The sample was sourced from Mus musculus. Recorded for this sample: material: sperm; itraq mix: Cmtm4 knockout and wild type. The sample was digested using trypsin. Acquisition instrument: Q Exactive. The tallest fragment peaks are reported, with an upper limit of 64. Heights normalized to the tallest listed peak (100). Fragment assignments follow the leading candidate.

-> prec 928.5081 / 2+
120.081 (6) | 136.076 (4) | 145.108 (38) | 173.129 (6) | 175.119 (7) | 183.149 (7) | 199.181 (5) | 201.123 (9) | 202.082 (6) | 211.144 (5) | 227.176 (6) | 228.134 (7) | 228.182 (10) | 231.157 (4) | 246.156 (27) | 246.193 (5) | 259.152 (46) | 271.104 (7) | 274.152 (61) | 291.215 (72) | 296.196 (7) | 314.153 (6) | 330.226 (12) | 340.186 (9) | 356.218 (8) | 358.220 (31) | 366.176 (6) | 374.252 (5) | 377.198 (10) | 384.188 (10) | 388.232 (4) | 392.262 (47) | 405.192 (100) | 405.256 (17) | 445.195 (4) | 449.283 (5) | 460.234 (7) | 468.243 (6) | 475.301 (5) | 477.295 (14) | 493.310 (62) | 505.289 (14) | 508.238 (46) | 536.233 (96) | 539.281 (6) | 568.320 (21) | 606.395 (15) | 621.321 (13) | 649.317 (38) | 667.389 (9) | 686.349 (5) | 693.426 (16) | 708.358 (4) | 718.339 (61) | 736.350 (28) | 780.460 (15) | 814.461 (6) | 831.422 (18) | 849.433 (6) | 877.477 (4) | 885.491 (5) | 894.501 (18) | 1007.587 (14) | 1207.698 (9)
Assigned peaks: 291.215 -> y1, 392.262 -> y2, 493.310 -> y3, 606.395 -> y4, 693.426 -> y5, 780.460 -> y6, 894.501 -> y7, 1007.587 -> y8, 1207.698 -> y10, 274.152 -> b1, 405.192 -> b2, 536.233 -> b3, 649.317 -> b4, 736.350 -> b5, 849.433 -> b6, 374.252 -> y2-H2O, 475.301 -> y3-H2O, 877.477 -> y7-NH3, 718.339 -> b5-H2O, 831.422 -> b6-H2O, 246.156 -> a1, 377.198 -> a2, 508.238 -> a3, 621.321 -> a4, 708.358 -> a5, 173.129 -> internal LS-CO, 199.181 -> internal II-CO, 201.123 -> internal LS, 202.082 -> internal NS, 227.176 -> internal II, 228.134 -> internal IN, 145.108 -> intact tag
ID: [iTRAQ4plex]-EMMLSIINSSITTK[iTRAQ4plex] (high, 99%)
Mods: an iTRAQ 4-plex tag on the N-terminus and an iTRAQ 4-plex tag on K14
Intensity explained: 73%
Backbone bonds with an ion: 13 of 13
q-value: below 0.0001
Protein match: T-complex protein 1 subunit gamma (Cct3, P80318)
Residues whose order the peaks leave open: none